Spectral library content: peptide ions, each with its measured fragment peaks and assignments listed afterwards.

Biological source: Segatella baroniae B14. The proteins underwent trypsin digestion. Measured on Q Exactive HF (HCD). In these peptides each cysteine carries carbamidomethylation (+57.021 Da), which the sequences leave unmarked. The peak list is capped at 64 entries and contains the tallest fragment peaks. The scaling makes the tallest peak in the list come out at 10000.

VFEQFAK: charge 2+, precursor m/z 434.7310
69.071, Intensität 238
70.066, Intensität 565
72.081, Intensität 10000 imm(V)
74.061, Intensität 834
84.045, Intensität 410 imm(E-H2O)
84.081, Intensität 690 imm(K-NH3)
86.097, Intensität 5845
101.071, Intensität 494 imm(Q)
102.055, Intensität 153 imm(E)
110.071, Intensität 179
116.071, Intensität 334
120.081, Intensität 6382 imm(F)
129.066, Intensität 146
129.102, Intensität 1028 y1-H2O
130.086, Intensität 635 y1-NH3
136.076, Intensität 1930
143.081, Intensität 234
147.113, Intensität 1302 y1
161.092, Intensität 898
175.119, Intensität 1080
189.087, Intensität 456
193.097, Intensität 306
199.180, Intensität 1703
200.139, Intensität 177 y2-H2O
204.135, Intensität 325
218.150, Intensität 847 y2
219.149, Intensität 3606 a2
223.107, Intensität 183
227.175, Intensität 376
240.098, Intensität 422 int(EQ-H2O)
247.144, Intensität 685 b2
248.139, Intensität 146 int(QF-CO)
249.123, Intensität 360 int(FE-CO)
249.160, Intensität 368
253.129, Intensität 195
258.107, Intensität 776 int(EQ)
276.134, Intensität 160 int(QF)
277.118, Intensität 409 int(FE)
277.155, Intensität 190
283.175, Intensität 234
290.146, Intensität 154
301.187, Intensität 3372
322.188, Intensität 154
334.140, Intensität 201
343.079, Intensität 155
347.168, Intensität 217 int(QFA)
365.218, Intensität 1544 y3
385.198, Intensität 157 y6^2
387.165, Intensität 740 int(FEQ-H2O)
403.230, Intensität 704
405.176, Intensität 1185 int(FEQ)
475.263, Intensität 334 y4-H2O
476.258, Intensität 525
480.195, Intensität 710
493.277, Intensität 862 y4
516.314, Intensität 892
552.243, Intensität 218 int(FEQF)
604.309, Intensität 712 y5-H2O
605.304, Intensität 181
622.319, Intensität 2332 y5
643.256, Intensität 612
679.377, Intensität 691
756.343, Intensität 323
769.387, Intensität 1648 y6
Estimated probability: 0.99

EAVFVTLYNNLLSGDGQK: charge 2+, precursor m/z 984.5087
136.076, Intensität 839 imm(Y)
155.082, Intensität 617
173.092, Intensität 1505 a2
183.076, Intensität 1063 b2-H2O
201.087, Intensität 4470 b2
201.120, Intensität 634
219.150, Intensität 2119 int(VF-CO)
235.107, Intensität 984
247.144, Intensität 2469 int(VF)
254.150, Intensität 1155
263.102, Intensität 985
282.145, Intensität 1310 b3-H2O
300.156, Intensität 5977 b3
318.181, Intensität 880 int(AVF)
330.181, Intensität 1636 int(FVT-H2O)
332.193, Intensität 2294 y3
342.175, Intensität 570 int(NNL)
348.192, Intensität 1069 int(FVT)
354.201, Intensität 739
376.191, Intensität 648
397.208, Intensität 774
401.216, Intensität 997
419.229, Intensität 1421 a4
429.206, Intensität 989 y4-H2O
447.222, Intensität 4421 b4
496.277, Intensität 1116
501.275, Intensität 580
504.242, Intensität 3296 y5
518.296, Intensität 810 a5
530.263, Intensität 858
546.295, Intensität 669 b5
548.272, Intensität 557
573.259, Intensität 619 y6-H2O
574.254, Intensität 531
591.273, Intensität 7935 y6
611.318, Intensität 867
629.332, Intensität 1477 b6-H2O
643.345, Intensität 1379
647.341, Intensität 645 b6
702.345, Intensität 687
703.332, Intensität 552
704.359, Intensität 4629 y7
742.416, Intensität 588 b7-H2O
817.443, Intensität 1854 y8
914.479, Intensität 577
931.486, Intensität 2446 y9
1028.510, Intensität 1093 y10-NH3
1045.528, Intensität 5718 y10
1108.622, Intensität 577
1109.621, Intensität 904
1110.611, Intensität 801
1190.573, Intensität 543 y11-H2O
1191.573, Intensität 1610 y11-NH3
1192.553, Intensität 568
1208.592, Intensität 10000 y11
1304.653, Intensität 646 y12-NH3
1305.653, Intensität 1136
1306.646, Intensität 1334
1321.677, Intensität 4075 y12
1404.718, Intensität 816 y13-H2O
1405.703, Intensität 1444 y13-NH3
1422.723, Intensität 9546 y13
1521.793, Intensität 3086 b14
1668.863, Intensität 1512 y15
Estimated probability: 0.99

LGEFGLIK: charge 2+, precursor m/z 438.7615
70.066, Intensität 129
72.081, Intensität 229
74.061, Intensität 127
84.045, Intensität 133 imm(E-H2O)
84.081, Intensität 329 imm(K-NH3)
86.097, Intensität 10000 imm(L/I)
102.055, Intensität 364 imm(E)
120.081, Intensität 392 imm(F)
129.102, Intensität 431 y1-H2O
130.086, Intensität 402 y1-NH3
131.118, Intensität 252
143.118, Intensität 488 a2
147.113, Intensität 722 y1
159.092, Intensität 109
171.112, Intensität 906 b2
175.118, Intensität 229
183.112, Intensität 242
187.071, Intensität 140 int(GE)
197.128, Intensität 185
201.123, Intensität 482
215.139, Intensität 163
225.122, Intensität 107
229.118, Intensität 362
233.164, Intensität 126
242.150, Intensität 207
260.196, Intensität 690 y2
261.159, Intensität 138
262.139, Intensität 221
300.154, Intensität 193 b3
317.216, Intensität 119
318.180, Intensität 367 int(FGL)
334.139, Intensität 218 int(GEF)
373.281, Intensität 124 y3
375.223, Intensität 130
391.160, Intensität 236 int(GEFG)
401.219, Intensität 156
402.249, Intensität 267
419.227, Intensität 113 a4
429.212, Intensität 116 b4-H2O
430.302, Intensität 536 y4
431.311, Intensität 188
447.223, Intensität 134 b4
476.251, Intensität 315 a5
486.234, Intensität 103 b5-H2O
504.243, Intensität 507 b5
522.289, Intensität 127
533.285, Intensität 446
534.288, Intensität 609
577.370, Intensität 713 y5
589.333, Intensität 174 a6
617.330, Intensität 136 b6
633.433, Intensität 112
635.375, Intensität 202
646.373, Intensität 213
647.372, Intensität 679
706.412, Intensität 390 y6
746.409, Intensität 123 y7-NH3
762.399, Intensität 468
763.433, Intensität 1652 y7
Estimated probability: 0.99

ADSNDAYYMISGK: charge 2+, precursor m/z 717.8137
104.053, Intensität 1122 imm(M)
129.102, Intensität 10000 y1-H2O
130.086, Intensität 2083 y1-NH3
136.076, Intensität 1570 imm(Y)
141.066, Intensität 2668
147.113, Intensität 4319 y1
159.076, Intensität 1818 a2
187.071, Intensität 3237 b2
202.082, Intensität 1440 int(SN)
204.134, Intensität 2153 y2
217.081, Intensität 2096
228.134, Intensität 850
245.076, Intensität 5151
260.143, Intensität 1780
260.196, Intensität 3022
274.103, Intensität 842 b3
291.166, Intensität 8687 y3
295.109, Intensität 688 int(YM)
317.108, Intensität 1952 int(DSN)
325.113, Intensität 1038
327.133, Intensität 1097 int(YY)
343.124, Intensität 988
359.264, Intensität 1311
370.134, Intensität 701 b4-H2O
371.119, Intensität 1296 b4-NH3
388.146, Intensität 843 b4
398.171, Intensität 824 int(AYY)
404.250, Intensität 4126 y4
442.226, Intensität 849
458.166, Intensität 1071
468.135, Intensität 1180
485.160, Intensität 777 b5-H2O
486.143, Intensität 1510 b5-NH3
487.322, Intensität 769
503.171, Intensität 803 b5
529.205, Intensität 792
529.315, Intensität 823
529.817, Intensität 1766
535.291, Intensität 3901 y5
557.184, Intensität 834 b6-NH3
586.392, Intensität 1509
595.337, Intensität 1530
633.255, Intensität 1170
698.354, Intensität 5322 y6
701.421, Intensität 1132
708.862, Intensität 789
732.324, Intensität 757
800.485, Intensität 1826
801.491, Intensität 1964
847.349, Intensität 1230
848.351, Intensität 1367
861.416, Intensität 5205 y7
912.528, Intensität 700
929.534, Intensität 2915
930.533, Intensität 4089
932.452, Intensität 3186 y8
947.421, Intensität 906
1047.479, Intensität 2401 y9
1057.658, Intensität 709
1058.638, Intensität 1707
1075.480, Intensität 1138
1161.521, Intensität 936 y10
1174.544, Intensität 692
1248.558, Intensität 795 y11
Estimated probability: 0.99

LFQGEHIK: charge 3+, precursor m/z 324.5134
70.066, Intensität 1566
72.081, Intensität 450
84.045, Intensität 635 imm(E-H2O)
84.081, Intensität 1439 imm(K-NH3)
86.097, Intensität 10000 imm(L/I)
101.071, Intensität 372 imm(Q)
102.055, Intensität 344 imm(E)
103.054, Intensität 161
110.072, Intensität 1027 imm(H)
120.081, Intensität 9922 imm(F)
129.102, Intensität 1440 y1-H2O
130.086, Intensität 1361 y1-NH3
131.049, Intensität 148
136.075, Intensität 207
141.066, Intensität 134
147.113, Intensität 1882 y1
165.102, Intensität 2032
169.060, Intensität 143
186.090, Intensität 186
193.138, Intensität 354
193.640, Intensität 616
223.155, Intensität 258 int(HI-CO)
227.115, Intensität 381
233.165, Intensität 1204 a2
242.081, Intensität 242
242.186, Intensität 165 y2-H2O
244.140, Intensität 717
251.150, Intensität 478 int(HI)
259.109, Intensität 414
260.197, Intensität 1046 y2
261.159, Intensität 161 b2
267.108, Intensität 156 int(EH)
276.134, Intensität 479 int(FQ)
292.163, Intensität 254 y5^2
306.120, Intensität 267
329.229, Intensität 287
338.181, Intensität 206
338.674, Intensität 267
342.998, Intensität 208
347.187, Intensität 967 y6-H2O^2
347.680, Intensität 2395 y6-NH3^2
357.224, Intensität 1000
371.231, Intensität 231
397.256, Intensität 685 y3
407.167, Intensität 582
409.219, Intensität 210
412.208, Intensität 781
429.727, Intensität 220 y7^2
434.178, Intensität 449
435.163, Intensität 1142
437.215, Intensität 570 int(GEHI)
500.278, Intensität 555
518.286, Intensität 139
520.252, Intensität 396
526.299, Intensität 155 y4
547.265, Intensität 138
548.244, Intensität 346
564.220, Intensität 249
565.284, Intensität 190
583.320, Intensität 2300 y5
599.256, Intensität 132
693.368, Intensität 211 y6-H2O
694.353, Intensität 935 y6-NH3
711.376, Intensität 378 y6
Estimated probability: 0.99

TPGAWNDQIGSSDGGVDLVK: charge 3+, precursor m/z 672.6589
147.112, Intensität 1328 y1
157.061, Intensität 676
159.091, Intensität 669 imm(W)
171.112, Intensität 786 a2
226.118, Intensität 596 int(PGA)
228.134, Intensität 1132 a3
230.077, Intensität 583 int(ND)
244.092, Intensität 654 int(DQ)
246.180, Intensität 1109 y2
256.128, Intensität 584 b3
327.167, Intensität 2046 b4
345.224, Intensität 768
346.227, Intensität 1030
359.265, Intensität 1674 y3
371.660, Intensität 1799
380.173, Intensität 657
384.203, Intensität 558
412.198, Intensität 567 int(PGAW)
442.232, Intensität 922
461.210, Intensität 617
474.292, Intensität 2448 y4
495.236, Intensität 620 b5-H2O
508.256, Intensität 783 y11-H2O^2
513.248, Intensität 1351 b5
526.237, Intensität 794 int(PGAWN)
573.362, Intensität 730 y5
585.362, Intensität 1226
586.363, Intensität 1676
609.282, Intensität 701 b6-H2O
610.268, Intensität 646
627.288, Intensität 2239 b6
628.282, Intensität 750
630.382, Intensität 1530 y6
641.266, Intensität 1544 int(PGAWND)
655.374, Intensität 832
687.403, Intensität 7073 y7
724.303, Intensität 739 b7-H2O
725.293, Intensität 743 b7-NH3
742.314, Intensität 4189 b7
752.313, Intensität 761
759.340, Intensität 4293
770.325, Intensität 898
788.346, Intensität 608
802.429, Intensität 5032 y8
826.365, Intensität 727
835.337, Intensität 1002
842.385, Intensität 578
852.363, Intensität 3118 b8-H2O
853.351, Intensität 2966 b8-NH3
869.404, Intensität 595
870.372, Intensität 8404 b8
889.460, Intensität 4319 y9
901.513, Intensität 1006
902.505, Intensität 1250
965.447, Intensität 591 b9-H2O
966.436, Intensität 798 b9-NH3
976.494, Intensität 3091 y10
983.459, Intensität 1207 b9
997.493, Intensität 905
1015.501, Intensität 3204 y11-H2O
1033.513, Intensität 10000 y11
1115.636, Intensität 1010
1116.637, Intensität 2657
1146.599, Intensität 1110 y12
Estimated probability: 0.99